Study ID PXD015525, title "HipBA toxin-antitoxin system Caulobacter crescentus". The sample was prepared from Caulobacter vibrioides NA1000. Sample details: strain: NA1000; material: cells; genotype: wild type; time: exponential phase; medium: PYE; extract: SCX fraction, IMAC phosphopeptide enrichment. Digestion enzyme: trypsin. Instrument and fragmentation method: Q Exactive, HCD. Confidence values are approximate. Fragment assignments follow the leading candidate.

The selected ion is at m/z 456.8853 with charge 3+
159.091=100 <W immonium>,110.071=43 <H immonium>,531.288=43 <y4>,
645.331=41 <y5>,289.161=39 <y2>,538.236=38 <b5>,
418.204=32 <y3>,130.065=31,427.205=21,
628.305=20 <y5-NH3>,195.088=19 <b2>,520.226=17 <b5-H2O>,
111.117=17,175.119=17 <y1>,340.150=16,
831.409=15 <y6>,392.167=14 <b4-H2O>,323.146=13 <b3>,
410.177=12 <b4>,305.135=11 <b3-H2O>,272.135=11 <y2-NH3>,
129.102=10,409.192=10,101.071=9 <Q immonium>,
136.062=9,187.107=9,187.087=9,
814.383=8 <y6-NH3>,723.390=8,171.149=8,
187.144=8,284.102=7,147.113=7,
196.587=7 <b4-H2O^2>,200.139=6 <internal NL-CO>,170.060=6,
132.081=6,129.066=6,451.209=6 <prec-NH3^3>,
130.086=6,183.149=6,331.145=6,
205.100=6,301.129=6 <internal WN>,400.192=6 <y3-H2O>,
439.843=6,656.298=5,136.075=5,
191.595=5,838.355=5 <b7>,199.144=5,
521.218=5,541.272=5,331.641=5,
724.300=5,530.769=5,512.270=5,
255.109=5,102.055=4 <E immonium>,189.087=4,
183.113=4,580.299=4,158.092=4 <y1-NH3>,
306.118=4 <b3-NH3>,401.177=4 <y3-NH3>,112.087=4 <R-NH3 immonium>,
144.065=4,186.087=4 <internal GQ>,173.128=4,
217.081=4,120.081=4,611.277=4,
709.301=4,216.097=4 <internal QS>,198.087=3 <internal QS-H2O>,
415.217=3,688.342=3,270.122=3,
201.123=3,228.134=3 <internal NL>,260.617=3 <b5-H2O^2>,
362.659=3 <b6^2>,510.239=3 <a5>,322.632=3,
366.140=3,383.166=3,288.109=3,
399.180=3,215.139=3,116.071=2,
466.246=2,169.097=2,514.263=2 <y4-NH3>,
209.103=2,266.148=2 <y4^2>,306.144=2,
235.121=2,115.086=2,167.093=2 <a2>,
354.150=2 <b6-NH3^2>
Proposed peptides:
#1 HGQSQWNLENR | 0.99
Mods: none
Chemical formula: C57H85N21O19
Error: +0.7 ppm
Matched intensity: 63%
Backbone bonds with an ion: 9 of 10
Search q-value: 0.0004
Organism: Caulobacter vibrioides
Observed mass: 1367.634 Da
Order not shown by the fragments: H1-G2